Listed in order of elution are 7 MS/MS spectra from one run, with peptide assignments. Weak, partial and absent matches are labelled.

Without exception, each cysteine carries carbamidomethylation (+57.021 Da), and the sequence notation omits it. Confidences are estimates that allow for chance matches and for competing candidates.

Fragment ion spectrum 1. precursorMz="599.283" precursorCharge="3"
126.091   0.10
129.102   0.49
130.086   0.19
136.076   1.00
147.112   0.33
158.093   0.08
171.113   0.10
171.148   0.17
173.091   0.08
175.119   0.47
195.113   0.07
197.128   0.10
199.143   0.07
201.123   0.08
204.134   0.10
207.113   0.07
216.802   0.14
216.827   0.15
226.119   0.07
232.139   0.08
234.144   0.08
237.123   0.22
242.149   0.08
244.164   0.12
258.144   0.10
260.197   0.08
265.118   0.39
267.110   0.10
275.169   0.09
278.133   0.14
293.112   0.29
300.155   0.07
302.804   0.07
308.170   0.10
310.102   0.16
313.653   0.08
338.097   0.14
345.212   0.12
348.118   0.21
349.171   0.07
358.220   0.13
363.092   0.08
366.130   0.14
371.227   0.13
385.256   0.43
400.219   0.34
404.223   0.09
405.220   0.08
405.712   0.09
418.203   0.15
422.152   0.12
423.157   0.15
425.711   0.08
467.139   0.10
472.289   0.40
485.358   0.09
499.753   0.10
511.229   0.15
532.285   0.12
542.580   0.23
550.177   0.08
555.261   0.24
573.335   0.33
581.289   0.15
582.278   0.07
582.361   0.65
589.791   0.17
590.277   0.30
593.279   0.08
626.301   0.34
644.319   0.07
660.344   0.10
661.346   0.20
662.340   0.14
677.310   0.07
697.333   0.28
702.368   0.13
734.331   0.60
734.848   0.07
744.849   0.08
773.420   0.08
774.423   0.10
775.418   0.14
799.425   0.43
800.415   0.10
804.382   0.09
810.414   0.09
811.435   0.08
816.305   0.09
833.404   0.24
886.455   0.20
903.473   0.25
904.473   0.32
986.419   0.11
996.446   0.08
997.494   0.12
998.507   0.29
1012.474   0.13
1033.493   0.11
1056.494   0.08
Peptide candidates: unknown

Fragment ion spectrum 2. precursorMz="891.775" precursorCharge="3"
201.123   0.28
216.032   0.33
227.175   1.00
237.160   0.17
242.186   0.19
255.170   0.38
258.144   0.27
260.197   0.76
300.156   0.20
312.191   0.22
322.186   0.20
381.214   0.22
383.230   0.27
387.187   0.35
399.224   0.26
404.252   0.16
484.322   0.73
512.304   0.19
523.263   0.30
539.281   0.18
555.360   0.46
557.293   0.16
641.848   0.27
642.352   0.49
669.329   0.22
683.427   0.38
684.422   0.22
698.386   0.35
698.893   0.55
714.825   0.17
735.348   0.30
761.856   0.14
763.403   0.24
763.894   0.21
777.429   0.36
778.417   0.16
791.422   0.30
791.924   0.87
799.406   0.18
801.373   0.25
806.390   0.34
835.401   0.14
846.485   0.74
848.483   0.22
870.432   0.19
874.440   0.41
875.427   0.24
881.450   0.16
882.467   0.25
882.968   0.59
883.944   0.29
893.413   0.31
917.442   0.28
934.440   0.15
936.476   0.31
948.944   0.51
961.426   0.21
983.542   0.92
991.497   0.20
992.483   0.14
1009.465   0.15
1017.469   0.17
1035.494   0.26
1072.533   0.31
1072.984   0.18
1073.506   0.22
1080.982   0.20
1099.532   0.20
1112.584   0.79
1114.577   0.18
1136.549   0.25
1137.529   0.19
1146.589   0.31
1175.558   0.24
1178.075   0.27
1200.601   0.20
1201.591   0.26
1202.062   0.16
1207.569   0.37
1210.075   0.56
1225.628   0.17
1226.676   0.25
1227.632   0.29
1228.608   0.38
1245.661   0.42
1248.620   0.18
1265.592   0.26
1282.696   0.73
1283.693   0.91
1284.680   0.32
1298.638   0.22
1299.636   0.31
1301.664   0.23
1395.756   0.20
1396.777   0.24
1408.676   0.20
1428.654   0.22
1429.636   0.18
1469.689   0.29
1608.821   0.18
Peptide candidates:
  (ac)-LVSGIQHPGSAGVYETTQHFM(ox)DIK 0.60
Ions assigned: a2 = 227.175, b2-H2O = 237.160, y2-H2O = 242.186, b2 = 255.170, int. SGI = 258.144, y2 = 260.197, b4-H2O = 381.214, b4 = 399.224, b5 = 512.304, y5 = 669.329, y11++ = 714.825, b7 = 777.429, y6 = 806.390, b17++ = 870.432, y7 = 934.440, y17++ = 948.944, y18++ = 1017.469, y8 = 1035.494, b11-NH3 = 1072.533, y19-NH3++ = 1072.984, y9 = 1136.549, b12 = 1146.589, y22-CH4SO++ = 1178.075, y10-CH4SO = 1201.591, b22++ = 1207.569, y22++ = 1210.075, b13-H2O = 1227.632, b13 = 1245.661, y10 = 1265.592, y11 = 1428.654

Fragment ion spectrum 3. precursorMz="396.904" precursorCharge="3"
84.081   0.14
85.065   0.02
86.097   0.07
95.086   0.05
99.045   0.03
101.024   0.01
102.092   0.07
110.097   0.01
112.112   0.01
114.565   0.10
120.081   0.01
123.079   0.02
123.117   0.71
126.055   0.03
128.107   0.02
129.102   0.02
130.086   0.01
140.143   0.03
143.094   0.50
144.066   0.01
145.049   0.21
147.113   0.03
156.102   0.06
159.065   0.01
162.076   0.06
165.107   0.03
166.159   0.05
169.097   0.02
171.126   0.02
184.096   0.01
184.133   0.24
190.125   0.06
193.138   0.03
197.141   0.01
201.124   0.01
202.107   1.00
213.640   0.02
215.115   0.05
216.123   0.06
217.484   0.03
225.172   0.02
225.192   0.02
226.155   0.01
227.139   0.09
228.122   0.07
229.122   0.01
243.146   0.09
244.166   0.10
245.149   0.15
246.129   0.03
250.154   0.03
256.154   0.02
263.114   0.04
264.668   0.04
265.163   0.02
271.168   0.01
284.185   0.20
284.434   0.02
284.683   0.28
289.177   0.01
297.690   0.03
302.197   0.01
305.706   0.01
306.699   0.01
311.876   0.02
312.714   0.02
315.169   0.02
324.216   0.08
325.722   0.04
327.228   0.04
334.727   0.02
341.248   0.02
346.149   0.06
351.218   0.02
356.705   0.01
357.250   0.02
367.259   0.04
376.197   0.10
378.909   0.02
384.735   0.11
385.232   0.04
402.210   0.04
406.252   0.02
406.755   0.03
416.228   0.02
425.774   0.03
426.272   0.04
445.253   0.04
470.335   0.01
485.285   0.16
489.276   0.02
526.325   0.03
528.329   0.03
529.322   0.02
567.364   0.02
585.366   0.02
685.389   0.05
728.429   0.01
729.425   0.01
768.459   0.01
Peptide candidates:
  (ac)-THLPIDLLPK 0.40
Ions assigned: imm K-NH3 = 84.081, imm L/I = 86.097, y1-H2O = 129.102, y1-NH3 = 130.086, b1 = 144.066, y1 = 147.113, y2-H2O = 226.155, y2-NH3 = 227.139, y2 = 244.166, b2-H2O = 263.114, y3 = 357.250, b3-H2O = 376.197, y4 = 470.335, y5 = 585.366

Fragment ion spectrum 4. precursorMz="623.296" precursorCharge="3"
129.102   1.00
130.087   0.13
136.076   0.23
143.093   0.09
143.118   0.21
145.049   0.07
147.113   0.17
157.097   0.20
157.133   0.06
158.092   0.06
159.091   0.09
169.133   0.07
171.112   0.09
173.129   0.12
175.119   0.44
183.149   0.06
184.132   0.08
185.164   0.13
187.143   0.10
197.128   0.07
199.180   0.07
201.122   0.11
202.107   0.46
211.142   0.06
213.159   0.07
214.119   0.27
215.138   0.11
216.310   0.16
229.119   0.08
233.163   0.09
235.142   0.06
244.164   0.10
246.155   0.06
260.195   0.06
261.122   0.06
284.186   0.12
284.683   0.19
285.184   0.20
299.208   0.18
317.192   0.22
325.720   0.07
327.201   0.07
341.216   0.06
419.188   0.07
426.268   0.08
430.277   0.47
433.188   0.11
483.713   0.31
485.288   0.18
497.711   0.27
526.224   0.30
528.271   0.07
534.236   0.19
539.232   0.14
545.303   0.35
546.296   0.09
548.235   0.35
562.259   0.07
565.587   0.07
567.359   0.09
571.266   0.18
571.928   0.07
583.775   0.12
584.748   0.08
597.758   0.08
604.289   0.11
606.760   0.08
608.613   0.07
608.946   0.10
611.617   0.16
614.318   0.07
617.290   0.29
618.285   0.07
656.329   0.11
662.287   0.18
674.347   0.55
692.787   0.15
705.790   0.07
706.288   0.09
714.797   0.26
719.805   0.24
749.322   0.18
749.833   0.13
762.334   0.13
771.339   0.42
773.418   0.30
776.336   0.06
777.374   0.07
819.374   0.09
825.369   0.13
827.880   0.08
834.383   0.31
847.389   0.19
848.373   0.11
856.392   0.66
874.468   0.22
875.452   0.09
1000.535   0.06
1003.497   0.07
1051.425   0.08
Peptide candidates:
  GVGIISEGNETVEDIAAR, carrying a calcium ion in place of two protons (+37.947 Da) at an undetermined site 0.90
Ions assigned: a2 = 129.102, int. GI-CO = 143.118, b2 = 157.097, y1-NH3 = 158.092, int. GI = 171.112, int. IS-CO = 173.129, y1 = 175.119, int. IS = 201.122, b3 = 214.119, int. VE = 229.119, y2 = 246.155, a4 = 299.208, y3 = 317.192, b4 = 327.201, y4 = 430.277, y5-NH3 = 528.271, y5 = 545.303, y16+++ = 571.266, y17+++ = 604.289, parent-H2O+++ = 617.290, y6-H2O = 656.329, y6 = 674.347, y13-H2O++ = 705.790, y13-NH3++ = 706.288, y13++ = 714.797, y14-H2O++ = 762.334, y14++ = 771.339, y7 = 773.418, y15-NH3++ = 819.374, y15++ = 827.880, y16-H2O++ = 847.389, y16++ = 856.392, y8 = 874.468, y9 = 1003.497

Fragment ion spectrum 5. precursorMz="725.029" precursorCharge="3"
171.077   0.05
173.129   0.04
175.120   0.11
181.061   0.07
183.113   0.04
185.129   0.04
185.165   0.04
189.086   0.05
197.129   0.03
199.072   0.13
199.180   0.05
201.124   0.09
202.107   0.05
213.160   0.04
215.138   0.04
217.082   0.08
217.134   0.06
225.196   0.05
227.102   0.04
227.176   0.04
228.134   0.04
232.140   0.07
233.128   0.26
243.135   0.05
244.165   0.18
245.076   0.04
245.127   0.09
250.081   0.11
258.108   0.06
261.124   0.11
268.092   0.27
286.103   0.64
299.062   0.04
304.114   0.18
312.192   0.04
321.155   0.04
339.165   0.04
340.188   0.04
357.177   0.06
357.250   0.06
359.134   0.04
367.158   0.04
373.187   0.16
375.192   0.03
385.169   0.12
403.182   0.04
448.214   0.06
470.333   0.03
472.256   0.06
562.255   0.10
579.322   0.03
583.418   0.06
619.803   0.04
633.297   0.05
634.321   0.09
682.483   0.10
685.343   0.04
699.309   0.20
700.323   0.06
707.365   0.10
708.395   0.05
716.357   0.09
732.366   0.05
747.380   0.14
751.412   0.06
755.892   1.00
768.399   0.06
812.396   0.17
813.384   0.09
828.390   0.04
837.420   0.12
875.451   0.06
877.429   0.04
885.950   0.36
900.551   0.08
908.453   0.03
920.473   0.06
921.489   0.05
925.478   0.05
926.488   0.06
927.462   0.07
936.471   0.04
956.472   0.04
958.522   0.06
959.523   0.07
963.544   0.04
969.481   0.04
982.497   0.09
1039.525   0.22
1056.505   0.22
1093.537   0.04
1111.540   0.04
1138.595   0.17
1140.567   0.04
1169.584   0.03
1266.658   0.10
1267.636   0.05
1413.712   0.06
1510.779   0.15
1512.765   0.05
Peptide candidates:
  (ac)-SSSVPYPFQVNLLHNSEGR 0.90
Ions assigned: y1 = 175.120, a2 = 189.086, int. VP = 197.129, b2-H2O = 199.072, int. LL-CO = 199.180, b2 = 217.082, int. PF-CO = 217.134, int. LL = 227.176, int. QV = 228.134, y2 = 232.140, int. PY-CO = 233.128, int. PF = 245.127, int. PY = 261.124, b3-H2O = 286.103, b3 = 304.114, int. PFQ = 373.187, b4-H2O = 385.169, b4 = 403.182, y4 = 448.214, int. PFQV = 472.256, y5 = 562.255, y6 = 699.309, y12++ = 707.365, int. PYPFQV = 732.366, y13-NH3++ = 747.380, y13++ = 755.892, y7 = 812.396, y14++ = 837.420, y15-NH3++ = 877.429, y15++ = 885.950, y8-NH3 = 908.453, y8 = 925.478, y8 M+1 = 926.488, y9 = 1039.525, y10 = 1138.595, y11 = 1266.658, y12 = 1413.712, y13 = 1510.779

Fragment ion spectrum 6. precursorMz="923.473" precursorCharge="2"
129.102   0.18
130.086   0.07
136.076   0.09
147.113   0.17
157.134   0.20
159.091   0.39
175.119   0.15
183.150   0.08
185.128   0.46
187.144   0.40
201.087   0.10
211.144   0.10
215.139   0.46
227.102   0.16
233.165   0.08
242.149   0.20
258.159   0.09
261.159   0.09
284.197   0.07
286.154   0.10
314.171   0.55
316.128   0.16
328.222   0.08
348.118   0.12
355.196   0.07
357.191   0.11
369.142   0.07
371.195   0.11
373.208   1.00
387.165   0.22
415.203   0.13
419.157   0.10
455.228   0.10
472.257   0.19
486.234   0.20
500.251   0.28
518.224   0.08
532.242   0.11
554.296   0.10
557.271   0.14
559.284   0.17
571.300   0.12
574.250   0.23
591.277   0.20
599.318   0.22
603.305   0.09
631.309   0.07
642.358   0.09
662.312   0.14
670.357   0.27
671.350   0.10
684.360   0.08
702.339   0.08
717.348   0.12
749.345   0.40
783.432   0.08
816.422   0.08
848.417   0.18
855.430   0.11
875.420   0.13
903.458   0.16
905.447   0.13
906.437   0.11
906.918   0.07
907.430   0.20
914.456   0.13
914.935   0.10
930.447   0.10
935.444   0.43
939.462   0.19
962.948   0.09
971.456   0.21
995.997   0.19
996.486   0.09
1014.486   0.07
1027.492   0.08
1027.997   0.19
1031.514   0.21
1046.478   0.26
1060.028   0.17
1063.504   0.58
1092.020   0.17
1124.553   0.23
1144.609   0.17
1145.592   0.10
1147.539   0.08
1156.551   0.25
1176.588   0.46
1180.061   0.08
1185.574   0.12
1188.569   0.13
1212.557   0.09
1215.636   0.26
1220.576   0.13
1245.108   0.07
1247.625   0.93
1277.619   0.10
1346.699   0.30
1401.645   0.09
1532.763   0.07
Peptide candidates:
  LAEWVAIQSVSAW(diox)PEK 0.90
Ions assigned: y1-H2O = 129.102, y1-NH3 = 130.086, y1 = 147.113, a2 = 157.134, imm W = 159.091, b2 = 185.128, int. AE = 201.087, int. PE = 227.102, int. IQ = 242.149, int. WV-CO = 258.159, int. VAI = 284.197, int. WV = 286.154, b3 = 314.171, int. EW = 316.128, y3-H2O = 355.196, int. WVA = 357.191, y3 = 373.208, int. AEW = 387.165, a4 = 472.257, int. AEWV = 486.234, b4 = 500.251, y4-NH3 = 574.250, y4 = 591.277, b5 = 599.318, a6 = 642.358, y5 = 662.312, b6 = 670.357, y6 = 749.345, b7 = 783.432, y7 = 848.417, y8 = 935.444, y9-NH3 = 1046.478, y9 = 1063.504, y10 = 1176.588, y11 = 1247.625, y12 = 1346.699, y13 = 1532.763

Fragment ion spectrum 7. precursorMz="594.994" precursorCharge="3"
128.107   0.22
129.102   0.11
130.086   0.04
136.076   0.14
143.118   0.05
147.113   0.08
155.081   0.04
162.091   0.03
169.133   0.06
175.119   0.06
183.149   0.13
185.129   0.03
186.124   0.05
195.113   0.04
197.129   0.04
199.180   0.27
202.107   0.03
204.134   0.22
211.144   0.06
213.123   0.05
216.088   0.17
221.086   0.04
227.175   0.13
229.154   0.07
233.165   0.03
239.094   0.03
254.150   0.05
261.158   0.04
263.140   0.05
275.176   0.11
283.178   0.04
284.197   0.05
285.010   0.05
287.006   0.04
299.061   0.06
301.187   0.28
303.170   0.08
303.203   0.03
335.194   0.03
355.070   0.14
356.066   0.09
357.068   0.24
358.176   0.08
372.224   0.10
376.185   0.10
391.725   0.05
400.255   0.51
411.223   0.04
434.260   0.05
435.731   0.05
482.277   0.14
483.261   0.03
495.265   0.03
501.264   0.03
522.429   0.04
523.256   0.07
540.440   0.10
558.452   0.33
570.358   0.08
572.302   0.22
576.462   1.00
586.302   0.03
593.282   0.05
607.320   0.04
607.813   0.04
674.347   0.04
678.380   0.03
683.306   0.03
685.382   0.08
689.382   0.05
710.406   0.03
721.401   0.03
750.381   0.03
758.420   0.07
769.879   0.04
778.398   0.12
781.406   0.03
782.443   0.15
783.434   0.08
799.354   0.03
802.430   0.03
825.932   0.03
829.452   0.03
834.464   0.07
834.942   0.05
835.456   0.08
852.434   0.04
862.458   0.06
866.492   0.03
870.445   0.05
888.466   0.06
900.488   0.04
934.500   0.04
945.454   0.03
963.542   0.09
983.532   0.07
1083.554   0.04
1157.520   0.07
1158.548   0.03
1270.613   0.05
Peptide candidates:
  (+26)-VSYFPTVPGVYIVSTK 0.40
Ions assigned: y1-H2O = 129.102, y1-NH3 = 130.086, imm Y = 136.076, y1 = 147.113, a2 = 185.129, b2-H2O = 195.113, b2 = 213.123, y3 = 335.194, b3-H2O = 358.176, b3 = 376.185, y4 = 434.260, y9++ = 482.277, b4 = 523.256, y6 = 710.406, y15++ = 829.452, y8 = 866.492, y9 = 963.542

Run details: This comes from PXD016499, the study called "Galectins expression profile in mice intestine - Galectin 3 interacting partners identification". Material from Mus musculus was analysed. Sample conditions: strain: C57BL/6; material: jejunum enterocytes. Proteolytic enzyme: trypsin. Fragmentation method: HCD.